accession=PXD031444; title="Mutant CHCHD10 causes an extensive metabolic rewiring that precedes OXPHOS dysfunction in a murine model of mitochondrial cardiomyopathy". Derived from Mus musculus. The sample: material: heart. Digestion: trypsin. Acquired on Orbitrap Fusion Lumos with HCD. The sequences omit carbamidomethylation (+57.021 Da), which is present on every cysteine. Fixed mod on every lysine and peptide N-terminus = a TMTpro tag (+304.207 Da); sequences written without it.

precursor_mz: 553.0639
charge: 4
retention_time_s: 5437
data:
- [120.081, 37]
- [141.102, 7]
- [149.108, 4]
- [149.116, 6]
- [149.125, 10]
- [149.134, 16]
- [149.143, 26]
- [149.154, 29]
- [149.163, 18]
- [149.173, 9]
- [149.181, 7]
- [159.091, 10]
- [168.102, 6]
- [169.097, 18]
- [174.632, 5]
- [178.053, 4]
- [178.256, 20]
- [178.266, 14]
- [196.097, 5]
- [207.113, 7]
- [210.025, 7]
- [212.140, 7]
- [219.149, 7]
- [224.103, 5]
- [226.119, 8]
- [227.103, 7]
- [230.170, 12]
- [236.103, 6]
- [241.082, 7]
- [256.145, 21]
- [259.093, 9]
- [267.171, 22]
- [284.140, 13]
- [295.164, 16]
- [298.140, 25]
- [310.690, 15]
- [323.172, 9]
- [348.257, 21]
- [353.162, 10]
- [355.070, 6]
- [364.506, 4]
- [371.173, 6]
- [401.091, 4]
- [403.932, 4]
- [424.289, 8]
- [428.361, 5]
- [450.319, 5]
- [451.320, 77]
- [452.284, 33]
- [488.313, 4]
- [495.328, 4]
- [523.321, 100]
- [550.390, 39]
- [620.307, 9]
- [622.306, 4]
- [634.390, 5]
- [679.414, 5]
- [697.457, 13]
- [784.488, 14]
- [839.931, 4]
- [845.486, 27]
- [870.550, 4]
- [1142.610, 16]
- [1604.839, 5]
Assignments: 451.320 -> y_1, 550.390 -> y_2, 697.457 -> y_3, 784.488 -> y_4, 452.284 -> b_1, 523.321 -> b_2, 845.486 -> b_5, 1142.610 -> b_8, 424.289 -> a_1, 495.328 -> a_2, 141.102 -> internal AP-CO, 169.097 -> internal AP, 226.119 -> internal PQ, 227.103 -> internal EP, 256.145 -> internal PW-CO, 284.140 -> internal PW, 298.140 -> internal PAE, 323.172 -> internal PPQ, 353.162 -> internal PWS-H2O, 371.173 -> internal PWS, 620.307 -> internal PPQPAE, 120.081 -> F immonium, 159.091 -> W immonium
Candidate peptides:
- FAPPQPAEPWSFVK - 0.99
Modified residues: only the fixed ones | Molecular formula: C95[13C]14H159N19[15N]4O25 | Precursor error: +1.6 ppm | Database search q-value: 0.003